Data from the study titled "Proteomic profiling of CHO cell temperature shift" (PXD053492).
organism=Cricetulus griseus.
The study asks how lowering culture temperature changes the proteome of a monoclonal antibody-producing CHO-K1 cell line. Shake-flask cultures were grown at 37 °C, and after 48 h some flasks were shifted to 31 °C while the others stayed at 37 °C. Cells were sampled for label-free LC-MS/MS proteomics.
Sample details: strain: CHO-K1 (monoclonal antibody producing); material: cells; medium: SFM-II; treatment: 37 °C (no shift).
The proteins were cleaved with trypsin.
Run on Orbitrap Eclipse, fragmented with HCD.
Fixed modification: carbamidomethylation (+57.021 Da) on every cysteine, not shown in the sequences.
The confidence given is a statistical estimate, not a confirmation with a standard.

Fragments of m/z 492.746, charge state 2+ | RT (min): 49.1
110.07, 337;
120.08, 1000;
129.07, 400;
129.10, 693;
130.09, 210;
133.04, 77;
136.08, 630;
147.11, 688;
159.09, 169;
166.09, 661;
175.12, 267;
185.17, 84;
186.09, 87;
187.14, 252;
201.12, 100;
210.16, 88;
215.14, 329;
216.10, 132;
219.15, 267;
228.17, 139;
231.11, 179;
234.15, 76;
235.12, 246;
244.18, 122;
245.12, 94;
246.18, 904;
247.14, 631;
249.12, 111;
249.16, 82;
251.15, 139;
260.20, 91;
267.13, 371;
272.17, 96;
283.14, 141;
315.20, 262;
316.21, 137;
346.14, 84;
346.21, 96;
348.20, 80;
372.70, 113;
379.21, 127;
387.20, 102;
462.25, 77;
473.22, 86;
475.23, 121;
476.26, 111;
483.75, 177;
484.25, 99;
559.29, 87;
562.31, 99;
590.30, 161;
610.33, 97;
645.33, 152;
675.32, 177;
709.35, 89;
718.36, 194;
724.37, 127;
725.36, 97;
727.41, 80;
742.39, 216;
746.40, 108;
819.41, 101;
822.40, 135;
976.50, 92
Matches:
1) GANPHLQTF | high, 99%
Formula: C44H65N13O13; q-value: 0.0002; Observed mass: 983.477 Da
Ions assigned:
110.07,imm H
120.08,imm F
129.07,b2
166.09,y1
249.12,y2-H2O
267.13,y2
283.14,internal ANP
348.20,internal PHL
379.21,internal HLQ
462.25,internal NPHL
476.26,internal PHLQ
562.31,a6
590.30,b6
645.33,y5
718.36,b7
724.37,y6-H2O
725.36,y6-NH3
742.39,y6
819.41,b8